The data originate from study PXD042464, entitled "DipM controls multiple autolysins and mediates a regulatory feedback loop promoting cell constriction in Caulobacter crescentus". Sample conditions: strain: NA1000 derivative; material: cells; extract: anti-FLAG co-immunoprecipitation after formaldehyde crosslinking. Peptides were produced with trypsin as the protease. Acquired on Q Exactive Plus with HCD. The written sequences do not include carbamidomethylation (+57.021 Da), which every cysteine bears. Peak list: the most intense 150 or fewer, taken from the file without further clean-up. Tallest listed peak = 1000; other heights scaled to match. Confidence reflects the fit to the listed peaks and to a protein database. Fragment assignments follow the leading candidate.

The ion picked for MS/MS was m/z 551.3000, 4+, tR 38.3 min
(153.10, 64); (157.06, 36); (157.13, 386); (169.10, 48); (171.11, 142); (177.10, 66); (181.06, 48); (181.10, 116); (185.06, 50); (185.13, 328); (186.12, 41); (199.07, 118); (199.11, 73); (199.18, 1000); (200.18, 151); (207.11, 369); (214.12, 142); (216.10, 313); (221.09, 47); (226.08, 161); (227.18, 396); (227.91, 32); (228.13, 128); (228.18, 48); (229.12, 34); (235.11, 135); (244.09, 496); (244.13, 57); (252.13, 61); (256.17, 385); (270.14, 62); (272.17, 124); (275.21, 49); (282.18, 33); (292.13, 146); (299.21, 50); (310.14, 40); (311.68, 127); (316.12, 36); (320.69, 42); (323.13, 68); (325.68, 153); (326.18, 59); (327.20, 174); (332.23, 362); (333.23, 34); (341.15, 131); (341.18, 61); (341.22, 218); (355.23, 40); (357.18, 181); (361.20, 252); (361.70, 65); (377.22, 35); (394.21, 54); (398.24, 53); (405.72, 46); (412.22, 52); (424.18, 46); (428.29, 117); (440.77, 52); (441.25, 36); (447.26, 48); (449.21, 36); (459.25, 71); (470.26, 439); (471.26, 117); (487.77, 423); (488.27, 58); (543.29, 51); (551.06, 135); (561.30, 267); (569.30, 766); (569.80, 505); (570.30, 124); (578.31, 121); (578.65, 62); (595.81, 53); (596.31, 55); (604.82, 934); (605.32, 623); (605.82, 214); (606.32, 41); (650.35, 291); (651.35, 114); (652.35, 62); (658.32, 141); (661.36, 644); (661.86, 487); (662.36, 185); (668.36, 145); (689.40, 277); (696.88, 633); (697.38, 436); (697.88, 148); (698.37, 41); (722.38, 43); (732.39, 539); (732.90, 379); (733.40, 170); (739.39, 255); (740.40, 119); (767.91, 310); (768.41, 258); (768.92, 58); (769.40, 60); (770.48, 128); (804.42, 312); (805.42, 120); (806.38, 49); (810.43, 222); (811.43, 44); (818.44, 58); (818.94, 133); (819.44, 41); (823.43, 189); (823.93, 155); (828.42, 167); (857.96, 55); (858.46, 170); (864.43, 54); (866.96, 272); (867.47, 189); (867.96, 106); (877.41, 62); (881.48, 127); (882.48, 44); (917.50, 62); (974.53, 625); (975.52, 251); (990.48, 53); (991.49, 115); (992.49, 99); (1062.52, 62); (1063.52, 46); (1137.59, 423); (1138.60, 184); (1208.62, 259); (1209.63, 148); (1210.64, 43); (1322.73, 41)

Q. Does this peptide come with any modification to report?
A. Nope.

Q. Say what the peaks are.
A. 199.18 a(2), 604.82 y(11)^2, 569.30 y(10)^2, 661.36 y(12)^2, 696.88 y(13)^2, 974.53 y(9), 605.32 y(11)^2+i, 732.39 y(14)^2, 569.80 y(10)^2+i, 244.09 internal-NE, 661.86 y(12)^2+i, 470.26 b(4), 697.38 y(13)^2+i, 487.77 y(9)^2, 1137.59 y(10), 227.18 b(2), 157.13 internal-AL-CO, 256.17 internal-AAL, 732.90 y(14)^2+i, 207.11 internal-AY-CO, 332.23 y(3), 185.13 internal-AL, 216.10 internal-NE-CO, 804.42 y(7), 767.91 y(15)^2, 650.35 b(6)-H2O, 689.40 y(6), 866.96 y(17)^2, 561.30 y(5), 1208.62 y(11), 768.41 y(15)^2+i, 739.39 b(7), 810.43 b(8), 341.22 b(3), 605.82 y(11)^2+2i, 867.47 y(17)^2+i, 662.36 y(12)^2+2i, 1138.60 y(10)+i, 357.18 internal-INE, 327.20 internal-AAAL, 858.46 y(17)-NH3^2, 733.40 y(14)^2+2i, 226.08 internal-NE-H2O, 200.18 a(2)+i, 1209.63 y(11)+i, 697.88 y(13)^2+2i, 292.13 internal-AYG, 668.36 b(6), 171.11 internal-GL, 214.12 internal-AAA, 235.11 internal-AY, 341.15 internal-NEP, 228.13 internal-IN, 881.48 b(9), 570.30 y(10)^2+2i, 578.31 y(17)^3, 805.42 y(7)+i, 740.40 b(7)+i, 471.26 b(4)+i, 181.10 internal-PT-H2O, 651.35 b(6)-H2O+i, 199.11 internal-PT, 459.25 y(8)^2, 323.13 internal-NEP-H2O, 652.35 b(6)-H2O+2i, 917.50 y(8), 578.65 y(17)^3+i, 270.14 internal-PTA, 341.18 internal-PTAA, 252.13 internal-PTA-H2O, 818.44 y(16)^2, 488.27 y(9)^2+i, 768.92 y(15)^2+2i, 244.13 internal-DK, 596.31 y(11)-NH3^2, 857.96 y(17)-H2O^2, 394.21 y(7)-NH3^2, 864.43 b(9)-NH3, 595.81 y(11)-H2O^2, 412.22 internal-PTAAA, 543.29 y(5)-H2O, 275.21 y(2), 228.18 b(2)+i, 447.26 y(4), 221.09 internal-YG, 811.43 b(8)+i, 882.48 b(9)+i, 1210.64 y(11)+2i, 722.38 b(7)-NH3, 606.32 y(11)^2+3i, 186.12 internal-GK, 698.37 y(13)^2+3i, 449.21 internal-YGLD, 229.12 internal-LD, 333.23 y(3)+i

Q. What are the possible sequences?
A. IINEPTAAALAYGLDKNDGKK
Certainty: 99%

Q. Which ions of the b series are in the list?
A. b2, b3, b4, b6, b7, b8 and b9.

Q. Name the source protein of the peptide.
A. Chaperone protein DnaK (dnaK, P20442), residues 168 to 188.